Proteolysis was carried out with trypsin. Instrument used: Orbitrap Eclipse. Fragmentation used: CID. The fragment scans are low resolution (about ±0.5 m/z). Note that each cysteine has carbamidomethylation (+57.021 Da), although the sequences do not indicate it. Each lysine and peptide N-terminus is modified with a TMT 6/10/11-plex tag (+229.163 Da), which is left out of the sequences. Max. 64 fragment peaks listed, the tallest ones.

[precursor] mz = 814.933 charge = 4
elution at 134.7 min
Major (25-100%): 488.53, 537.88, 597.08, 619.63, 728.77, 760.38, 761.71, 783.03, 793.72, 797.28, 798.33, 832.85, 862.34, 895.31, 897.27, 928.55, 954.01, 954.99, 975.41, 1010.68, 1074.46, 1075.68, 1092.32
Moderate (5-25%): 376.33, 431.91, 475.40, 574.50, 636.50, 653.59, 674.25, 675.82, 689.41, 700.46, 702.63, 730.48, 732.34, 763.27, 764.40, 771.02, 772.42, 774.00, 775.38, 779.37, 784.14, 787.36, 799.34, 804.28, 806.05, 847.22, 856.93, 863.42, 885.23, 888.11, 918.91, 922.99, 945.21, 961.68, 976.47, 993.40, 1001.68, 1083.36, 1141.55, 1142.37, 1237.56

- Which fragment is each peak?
  y1 at 376.33; y2 at 475.40; y4 at 689.41; y5 at 760.38; y12^2 at 783.03; y13^2 at 832.85; y15^2 at 954.01; y16^2 at 1010.68; y16^3 at 674.25; y17^2 at 1092.32; y18^2 at 1141.55; y18^3 at 761.71; b5 at 763.27; b6 at 862.34; b7 at 975.41; b8 at 1074.46; b9 at 1237.56; b12^2 at 797.28; b22^3 at 895.31; y12-H2O^2 at 774.00; y14^2 or y6 at 897.27; b5 isotope at 764.40; b6 isotope at 863.42

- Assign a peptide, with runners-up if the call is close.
  METGDVIVYINEVCVLGHTHADVVK - near certain, 99%

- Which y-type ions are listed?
  y1, y2, y4, y5, y12, y13, y15, y16, y17 and y18.